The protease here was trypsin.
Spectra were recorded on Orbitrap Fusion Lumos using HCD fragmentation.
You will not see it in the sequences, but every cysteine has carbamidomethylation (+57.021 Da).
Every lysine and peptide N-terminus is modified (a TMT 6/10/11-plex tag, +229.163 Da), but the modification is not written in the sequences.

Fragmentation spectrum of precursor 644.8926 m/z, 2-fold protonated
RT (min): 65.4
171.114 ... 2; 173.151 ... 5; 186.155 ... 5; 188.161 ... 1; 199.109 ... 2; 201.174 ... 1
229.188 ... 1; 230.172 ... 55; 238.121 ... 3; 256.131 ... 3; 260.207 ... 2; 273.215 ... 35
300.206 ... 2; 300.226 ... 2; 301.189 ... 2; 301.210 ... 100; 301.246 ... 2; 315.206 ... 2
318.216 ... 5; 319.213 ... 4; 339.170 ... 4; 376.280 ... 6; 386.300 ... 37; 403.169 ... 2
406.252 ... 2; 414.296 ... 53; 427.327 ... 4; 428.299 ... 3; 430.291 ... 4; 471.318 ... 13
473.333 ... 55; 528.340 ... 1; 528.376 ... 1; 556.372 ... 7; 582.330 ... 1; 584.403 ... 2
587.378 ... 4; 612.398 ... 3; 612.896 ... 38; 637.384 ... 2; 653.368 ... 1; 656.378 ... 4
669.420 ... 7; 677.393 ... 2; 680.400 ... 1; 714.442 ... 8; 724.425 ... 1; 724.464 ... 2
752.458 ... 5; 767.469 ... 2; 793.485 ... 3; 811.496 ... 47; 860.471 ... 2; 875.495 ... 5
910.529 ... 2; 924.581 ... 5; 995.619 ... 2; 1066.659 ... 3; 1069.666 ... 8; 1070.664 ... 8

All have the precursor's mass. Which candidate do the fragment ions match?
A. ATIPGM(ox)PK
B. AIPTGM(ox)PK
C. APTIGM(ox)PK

Option B. Matched b and y ions per candidate: 6 for A, 8 for B and 6 for C.

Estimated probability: 99%
Interpreted peaks: 171.11 [int PT-28]; 199.11 [int PT]; 230.17 [tag ion]; 238.12 [int PTG-18]; 256.13 [int PTG]; 273.22 [a1]; 301.21 [b1]; 376.28 [y1]; 386.30 [a2]; 403.17 [int PTGM(ox)]; 414.30 [b2]; 473.33 [y2]; 556.37 [y3-64]; 584.40 [a4]; 612.40 [b4]; 612.90 [parent-64^2]; 669.42 [b5]; 677.39 [y4]; 714.44 [y5-64]; 752.46 [b6-64]; 811.50 [y6-64]; 875.50 [y6]; 924.58 [y7-64]